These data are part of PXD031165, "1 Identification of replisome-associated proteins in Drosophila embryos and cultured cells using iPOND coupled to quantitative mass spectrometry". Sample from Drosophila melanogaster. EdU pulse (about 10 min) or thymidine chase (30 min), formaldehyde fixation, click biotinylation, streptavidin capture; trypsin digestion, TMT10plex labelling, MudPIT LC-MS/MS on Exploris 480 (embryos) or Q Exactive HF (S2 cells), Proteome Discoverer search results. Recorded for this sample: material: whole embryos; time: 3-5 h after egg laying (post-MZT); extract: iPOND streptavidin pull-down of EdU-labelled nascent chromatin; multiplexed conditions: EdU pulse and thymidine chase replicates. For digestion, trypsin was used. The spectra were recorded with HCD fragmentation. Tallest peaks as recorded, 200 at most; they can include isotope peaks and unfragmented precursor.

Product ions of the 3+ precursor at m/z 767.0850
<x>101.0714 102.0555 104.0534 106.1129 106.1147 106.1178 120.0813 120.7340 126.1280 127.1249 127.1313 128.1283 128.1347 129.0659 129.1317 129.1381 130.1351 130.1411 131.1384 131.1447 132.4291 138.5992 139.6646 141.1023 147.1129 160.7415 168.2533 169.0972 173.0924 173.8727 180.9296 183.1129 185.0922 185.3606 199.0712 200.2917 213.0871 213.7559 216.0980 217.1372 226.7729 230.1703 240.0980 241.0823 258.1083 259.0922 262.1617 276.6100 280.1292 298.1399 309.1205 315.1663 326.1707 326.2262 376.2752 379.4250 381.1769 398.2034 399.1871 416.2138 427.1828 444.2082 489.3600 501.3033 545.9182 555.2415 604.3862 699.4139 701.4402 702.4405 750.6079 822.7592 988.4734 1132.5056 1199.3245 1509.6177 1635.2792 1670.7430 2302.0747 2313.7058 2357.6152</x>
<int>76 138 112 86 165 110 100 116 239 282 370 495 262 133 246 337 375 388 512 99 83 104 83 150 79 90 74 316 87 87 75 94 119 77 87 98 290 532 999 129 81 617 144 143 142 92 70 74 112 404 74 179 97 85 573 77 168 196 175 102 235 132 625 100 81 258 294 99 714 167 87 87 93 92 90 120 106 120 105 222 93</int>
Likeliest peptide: TNVTLPAEEQMISALPDIK(tmt)
Conf.: 0.90
Other contenders: none close
Chemical formula: C98[13C]4H172N23[15N]O33S
Precursor error: -0.5 ppm
Explained intensity: 61%
Backbone bonds with an ion: 7 of 18
Protein match: Probable protein phosphatase CG10417 (CG10417, Q7K4Q5)
Location: 472-490
Neutral mass: 2298.233 Da
What each peak is:
| m/z | ion |
|---|---|
| 101.07 | imm. Q |
| 102.06 | imm. E |
| 104.05 | imm. M |
| 126.13 | reporter |
| 127.12 | reporter |
| 127.13 | reporter |
| 128.13 | reporter |
| 128.13 | reporter |
| 129.13 | reporter |
| 129.14 | reporter |
| 130.14 | reporter |
| 130.14 | reporter |
| 131.14 | reporter |
| 131.14 | reporter |
| 199.07 | b(2)-NH3+ |
| 216.10 | b(2)+ |
| 230.17 | cleaved tag |
| 298.14 | b(3)-NH3+ |
| 315.17 | b(3)+ |
| 326.17 | LPD internal |
| 376.28 | y(1)+ |
| 398.20 | b(4)-H2O+ |
| 399.19 | b(4)-NH3+ |
| 416.21 | b(4)+ |
| 427.18 | PAEE internal |
| 489.36 | y(2)+ |
| 555.24 | PAEEQ internal |
| 604.39 | y(3)+ |
| 701.44 | y(4)+ |
| 702.44 | y(4)+ iso1 |